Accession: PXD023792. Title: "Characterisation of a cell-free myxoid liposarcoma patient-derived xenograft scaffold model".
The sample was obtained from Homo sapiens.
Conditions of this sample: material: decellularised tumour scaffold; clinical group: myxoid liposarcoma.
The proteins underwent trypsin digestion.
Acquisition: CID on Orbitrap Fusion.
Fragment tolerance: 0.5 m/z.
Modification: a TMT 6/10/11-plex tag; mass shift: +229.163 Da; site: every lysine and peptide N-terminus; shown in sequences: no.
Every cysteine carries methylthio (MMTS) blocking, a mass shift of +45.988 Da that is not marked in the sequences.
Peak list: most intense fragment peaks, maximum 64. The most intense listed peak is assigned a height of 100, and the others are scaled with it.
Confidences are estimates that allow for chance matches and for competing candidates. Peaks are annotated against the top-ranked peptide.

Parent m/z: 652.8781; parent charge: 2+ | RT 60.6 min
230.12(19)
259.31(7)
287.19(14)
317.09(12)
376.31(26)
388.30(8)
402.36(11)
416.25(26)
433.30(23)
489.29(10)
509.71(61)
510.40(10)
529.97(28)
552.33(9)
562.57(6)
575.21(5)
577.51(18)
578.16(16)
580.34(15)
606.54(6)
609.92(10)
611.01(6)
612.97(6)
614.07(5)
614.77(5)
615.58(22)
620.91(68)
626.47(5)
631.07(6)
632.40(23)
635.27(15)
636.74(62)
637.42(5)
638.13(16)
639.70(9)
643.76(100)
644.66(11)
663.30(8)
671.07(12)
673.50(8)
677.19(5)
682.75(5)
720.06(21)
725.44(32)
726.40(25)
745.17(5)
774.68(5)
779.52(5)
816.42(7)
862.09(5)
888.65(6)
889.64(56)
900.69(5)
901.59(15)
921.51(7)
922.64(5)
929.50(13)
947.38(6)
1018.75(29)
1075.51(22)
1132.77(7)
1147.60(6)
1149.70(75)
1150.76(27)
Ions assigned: [(643.76, "precursor-H2O²⁺"), (509.71, "y7²⁺"), (725.44, "y4"), (1018.75, "y7"), (376.31, "y1"), (580.34, "b4"), (287.19, "b1"), (929.50, "b7"), (489.29, "y2"), (921.51, "y6"), (816.42, "b6"), (259.31, "a1"), (562.57, "b4-H2O"), (922.64, "y6 13C")]
Possible peptides:
1) GPPVSCIK - confident, 99%
Modified residues: only the fixed ones; Chemical formula: C52[13C]8H103N11[15N]2O14S2; Calculated monoisotopic mass: 1303.7398 Da; Mass error: +1.4 ppm; Protein: Lactotransferrin (LTF, P02788); Neutral mass: 1303.742 Da